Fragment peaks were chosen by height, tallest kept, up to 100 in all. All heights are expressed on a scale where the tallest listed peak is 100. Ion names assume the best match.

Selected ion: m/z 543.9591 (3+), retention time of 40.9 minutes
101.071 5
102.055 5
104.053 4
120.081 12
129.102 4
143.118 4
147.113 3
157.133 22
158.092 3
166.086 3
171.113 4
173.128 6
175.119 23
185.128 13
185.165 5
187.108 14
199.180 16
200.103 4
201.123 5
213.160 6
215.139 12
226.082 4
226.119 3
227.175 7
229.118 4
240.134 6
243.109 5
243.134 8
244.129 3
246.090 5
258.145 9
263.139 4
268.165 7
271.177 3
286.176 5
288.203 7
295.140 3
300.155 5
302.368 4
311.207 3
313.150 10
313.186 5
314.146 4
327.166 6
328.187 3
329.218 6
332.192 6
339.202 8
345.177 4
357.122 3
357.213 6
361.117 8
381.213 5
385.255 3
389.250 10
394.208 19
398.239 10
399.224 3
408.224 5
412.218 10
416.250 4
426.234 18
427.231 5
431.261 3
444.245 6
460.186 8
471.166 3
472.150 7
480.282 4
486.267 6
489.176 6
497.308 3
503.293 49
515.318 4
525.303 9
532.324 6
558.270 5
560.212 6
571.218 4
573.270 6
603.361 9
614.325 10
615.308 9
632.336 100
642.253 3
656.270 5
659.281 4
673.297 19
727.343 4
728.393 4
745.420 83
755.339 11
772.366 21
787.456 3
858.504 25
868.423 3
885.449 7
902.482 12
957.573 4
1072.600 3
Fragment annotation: 175.119 is y(1), 288.203 is y(2), 389.250 is y(3), 503.293 is y(4), 632.336 is y(5), 745.420 is y(6), 858.504 is y(7), 957.573 is y(8), 1072.600 is y(9), 185.128 is b(2), 313.186 is b(3), 427.231 is b(4), 558.270 is b(5), 673.297 is b(6), 772.366 is b(7), 885.449 is b(8), 158.092 is y(1)-NH3, 271.177 is y(2)-NH3, 486.267 is y(4)-NH3, 614.325 is y(5)-H2O, 615.308 is y(5)-NH3, 728.393 is y(6)-NH3, 656.270 is b(6)-NH3, 755.339 is b(7)-NH3, 868.423 is b(8)-NH3, 157.133 is a(2), 185.165 is VL-CO internal, 199.180 is LI-CO internal, 200.103 is AQ internal, 213.160 is VL internal, 215.139 is TI internal, 227.175 is LI internal, 243.109 is QN internal, 243.134 is IE internal, 246.090 is NM internal, 314.146 is AQN internal, 328.187 is DVL internal, 361.117 is NMD internal, 460.186 is NMDV internal, 489.176 is QNMD internal, 101.071 is immonium Q, 102.055 is immonium E, 104.053 is immonium M
Interpretation: IAQNMDVLIENTIR
Confidence: 99%
Competing matches: nothing close
Backbone bonds with an ion: 12 of 13; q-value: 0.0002; Precursor neutral mass: 1628.855 Da

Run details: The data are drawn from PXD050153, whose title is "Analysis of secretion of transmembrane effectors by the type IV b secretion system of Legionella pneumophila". The sample is from Legionella pneumophila. The study asks how transmembrane-domain effectors of Legionella pneumophila are secreted by the type IVb (Dot/Icm) secretion system. Bacterial crude membranes were separated on a sucrose density gradient into 12 fractions, and fractions were analysed by in-gel digestion and LC-MS/MS to profile effector localisation. Some inner membrane samples were urea-extracted before analysis. Protease for the digest: trypsin. Acquisition: HCD on Q Exactive.